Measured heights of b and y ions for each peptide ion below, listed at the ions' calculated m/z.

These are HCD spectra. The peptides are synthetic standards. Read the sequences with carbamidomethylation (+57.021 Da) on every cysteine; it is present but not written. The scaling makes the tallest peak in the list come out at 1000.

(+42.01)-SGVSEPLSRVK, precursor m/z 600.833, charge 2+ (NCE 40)
[147.113,30] <y_1>
[187.071,30] <b_2>
[246.181,20] <y_2>
[286.140,220] <b_3>
[350.229,170] <y_6++>
[373.172,90] <b_4>
[402.282,40] <y_3>
[458.267,10] <y_8++>
[489.314,120] <y_4>
[536.311,30] <y_10++>
[602.398,90] <y_5>
[699.451,1000] <y_6>
[828.494,100] <y_7>
[915.526,470] <y_8>
[1071.616,10] <y_10>

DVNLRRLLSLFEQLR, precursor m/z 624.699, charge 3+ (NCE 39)
[175.119,1000] <y_1>
[215.103,217] <b_2>
[288.203,120] <y_2>
[329.146,120] <b_3>
[346.690,33] <y_5++>
[377.720,206] <b_6++>
[403.232,43] <y_6++>
[416.262,359] <y_3>
[434.262,54] <b_7++>
[442.230,11] <b_4>
[490.804,43] <b_8++>
[534.320,130] <b_9++>
[545.304,413] <y_4>
[590.862,174] <b_10++>
[637.883,98] <y_10++>
[664.396,217] <b_11++>
[692.373,696] <y_5>
[715.933,54] <y_11++>
[728.917,489] <b_12++>
[772.475,22] <y_12++>
[792.946,304] <b_13++>
[805.457,283] <y_6>
[829.497,22] <y_13++>
[849.489,76] <b_14++>
[892.489,424] <y_7>
[1005.573,120] <y_8>
[1118.657,76] <y_9>

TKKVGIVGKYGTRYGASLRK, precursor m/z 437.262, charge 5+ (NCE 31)
[147.113,200] <y_1>
[230.150,100] <b_2>
[252.169,40] <y_4++>
[257.671,10] <b_5++>
[303.214,40] <y_2>
[314.213,30] <b_6++>
[316.198,10] <y_6++>
[351.205,10] <y_9+++>
[358.245,30] <b_3>
[358.894,30] <b_10+++>
[370.212,20] <y_10+++>
[397.730,10] <y_7++>
[416.298,40] <y_3>
[424.567,130] <y_11+++>
[456.305,30] <b_9++>
[457.313,30] <b_4>
[463.617,150] <b_13+++>
[467.265,110] <y_12+++>
[475.780,20] <y_8++>
[486.272,400] <y_13+++>
[503.330,80] <y_4>
[519.295,430] <y_14+++>
[526.304,90] <y_9++>
[554.815,910] <y_10++>
[556.990,40] <y_15+++>
[575.997,190] <y_16+++>
[609.020,120] <y_17+++>
[627.419,60] <b_6>
[631.389,30] <y_6>
[636.346,1000] <y_11++>
[651.718,40] <y_18+++>
[700.394,50] <y_12++>
[728.905,270] <y_13++>
[778.439,100] <y_14++>
[794.452,20] <y_7>
[863.492,20] <y_16++>

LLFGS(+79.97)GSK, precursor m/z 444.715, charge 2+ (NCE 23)
[147.113,60] <y_1>
[227.175,600] <b_2>
[331.631,60] <y_6++>
[374.244,40] <b_3>
[388.173,30] <y_7++>
[458.165,20] <y_4>
[515.186,170] <y_5>
[662.255,1000] <y_6>
[775.339,110] <y_7>

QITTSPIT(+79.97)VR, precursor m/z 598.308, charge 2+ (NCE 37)
[175.119,1000] <y_1>
[242.150,530] <b_2>
[274.187,810] <y_2>
[333.173,250] <y_5++>
[343.198,170] <b_3>
[455.201,100] <y_3>
[665.338,450] <y_5>
[752.370,220] <y_6>
[853.418,140] <y_7>
[954.466,170] <y_8>

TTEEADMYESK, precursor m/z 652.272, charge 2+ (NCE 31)
[147.113,130] <y_1>
[203.103,720] <b_2>
[234.145,510] <y_2>
[332.145,90] <b_3>
[363.187,250] <y_3>
[461.188,60] <b_4>
[526.251,420] <y_4>
[601.748,20] <y_10++>
[647.252,30] <b_6>
[657.291,450] <y_5>
[772.318,520] <y_6>
[843.355,760] <y_7>
[972.398,790] <y_8>
[1101.440,1000] <y_9>
[1202.488,80] <y_10>

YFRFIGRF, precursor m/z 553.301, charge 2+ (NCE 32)
[166.086,828] <y_1>
[311.139,192] <b_2>
[379.209,303] <y_3>
[398.235,323] <y_6++>
[467.240,293] <b_3>
[470.761,586] <b_7++>
[471.769,222] <y_7++>
[492.293,424] <y_4>
[614.309,131] <b_4>
[639.361,1000] <y_5>
[727.393,323] <b_5>
[784.414,242] <b_6>

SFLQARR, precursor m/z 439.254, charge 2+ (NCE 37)
[175.119,1000] <y_1>
[235.108,829] <b_2>
[265.662,114] <y_4++>
[322.204,314] <y_5++>
[348.192,114] <b_3>
[395.738,257] <y_6++>
[402.257,114] <y_3>
[530.316,229] <y_4>
[643.400,229] <y_5>
[703.389,114] <b_6>

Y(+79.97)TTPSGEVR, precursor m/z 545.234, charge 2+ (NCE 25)
[175.119,20] <y_1>
[274.187,50] <y_2>
[322.672,130] <y_6++>
[345.085,130] <b_2>
[373.196,230] <y_7++>
[446.132,170] <b_3>
[460.251,30] <y_4>
[547.283,60] <y_5>
[644.336,1000] <y_6>
[745.384,230] <y_7>
[846.432,20] <y_8>

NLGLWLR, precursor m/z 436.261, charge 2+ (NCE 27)
[175.119,50] <y_1>
[228.134,150] <b_2>
[285.156,50] <b_3>
[288.203,30] <y_2>
[294.187,10] <y_4++>
[379.240,10] <y_6++>
[474.282,140] <y_3>
[587.366,80] <y_4>
[644.388,1000] <y_5>
[757.472,30] <y_6>

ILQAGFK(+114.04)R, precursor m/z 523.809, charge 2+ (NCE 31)
[175.119,120] <y_1>
[227.175,220] <b_2>
[311.177,30] <y_4++>
[355.234,130] <b_3>
[410.725,90] <y_6++>
[417.257,60] <y_2>
[426.271,30] <b_4>
[467.267,110] <y_7++>
[564.325,110] <y_3>
[621.347,550] <y_4>
[692.384,960] <y_5>
[820.442,1000] <y_6>
[933.526,190] <y_7>

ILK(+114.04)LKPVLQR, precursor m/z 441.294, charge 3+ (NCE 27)
[175.119,30] <y_1>
[227.175,90] <b_2>
[303.178,40] <y_2>
[306.695,280] <y_5++>
[355.750,30] <b_5++>
[370.742,30] <y_6++>
[416.262,170] <y_3>
[427.285,40] <y_7++>
[469.313,160] <b_3>
[515.330,90] <y_4>
[548.353,970] <y_8++>
[582.397,90] <b_4>
[604.896,1000] <y_9++>
[612.383,750] <y_5>
[710.492,10] <b_5>
[740.478,90] <y_6>
[853.562,100] <y_7>

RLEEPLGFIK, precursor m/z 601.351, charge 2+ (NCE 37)
[147.113,530] <y_1>
[260.197,240] <y_2>
[270.192,20] <b_2>
[313.169,90] <b_5++>
[369.711,20] <b_6++>
[398.222,40] <b_7++>
[399.235,90] <b_3>
[407.265,50] <y_3>
[464.287,70] <y_4>
[528.278,360] <b_4>
[625.330,100] <b_5>
[674.424,60] <y_6>
[738.414,110] <b_6>
[795.436,1000] <b_7>
[942.504,660] <b_8>
[1055.588,80] <b_9>

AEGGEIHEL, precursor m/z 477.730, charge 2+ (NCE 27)
[132.102,10] <y_1>
[201.087,450] <b_2>
[258.108,40] <b_3>
[349.179,20] <y_6++>
[398.203,280] <y_3>
[511.287,130] <y_4>
[640.330,30] <y_5>
[697.352,80] <y_6>
[754.373,1000] <y_7>
[883.416,60] <y_8>